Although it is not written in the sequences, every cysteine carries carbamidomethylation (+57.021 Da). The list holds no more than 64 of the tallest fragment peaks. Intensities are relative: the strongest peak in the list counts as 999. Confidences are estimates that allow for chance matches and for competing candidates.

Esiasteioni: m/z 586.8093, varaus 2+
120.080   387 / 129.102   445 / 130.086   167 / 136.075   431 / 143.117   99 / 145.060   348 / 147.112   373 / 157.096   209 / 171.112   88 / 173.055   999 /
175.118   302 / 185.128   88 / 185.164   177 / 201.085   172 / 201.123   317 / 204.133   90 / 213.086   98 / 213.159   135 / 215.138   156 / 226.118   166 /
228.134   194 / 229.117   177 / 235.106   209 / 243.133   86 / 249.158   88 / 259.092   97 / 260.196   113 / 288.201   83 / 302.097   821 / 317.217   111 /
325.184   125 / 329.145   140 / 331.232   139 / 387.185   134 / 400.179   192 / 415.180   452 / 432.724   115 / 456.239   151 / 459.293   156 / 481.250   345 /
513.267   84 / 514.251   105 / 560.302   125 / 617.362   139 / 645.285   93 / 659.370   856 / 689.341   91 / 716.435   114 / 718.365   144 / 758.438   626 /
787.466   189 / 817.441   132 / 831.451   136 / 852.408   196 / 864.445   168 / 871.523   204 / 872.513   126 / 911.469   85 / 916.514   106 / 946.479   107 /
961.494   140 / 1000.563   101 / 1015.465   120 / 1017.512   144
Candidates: {"(+43.01)-EELVAEQAIK": "65%", "(+43.01)-EELVAEQALK": "35%"}
Precursor neutral mass: 1171.604 Da
Fragment assignments (best match):
147.112: y(1)
260.196: y(2)
331.232: y(3)
459.293: y(4)
659.370: y(6)
758.438: y(7)
871.523: y(8)
1000.563: y(9)
173.055: b(1)
302.097: b(2)
415.180: b(3)
514.251: b(4)
129.102: y(1)-18
130.086: y(1)-17
145.060: a(1)
387.185: a(3)
143.117: internal-VA-28
171.112: internal-VA
185.128: internal-AI
185.164: internal-LV-28
201.085: internal-AE
213.159: internal-LV
215.138: internal-EL-28
243.133: internal-EL
329.145: internal-AEQ
400.179: internal-AEQA

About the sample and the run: Source organism: Homo sapiens. Conditions of this sample: run type: fraction series; strain: HEK293; material: cells; dose: 1 mg peptide; fraction: 01. Proteolysis: trypsin. Fragmentation method: HCD.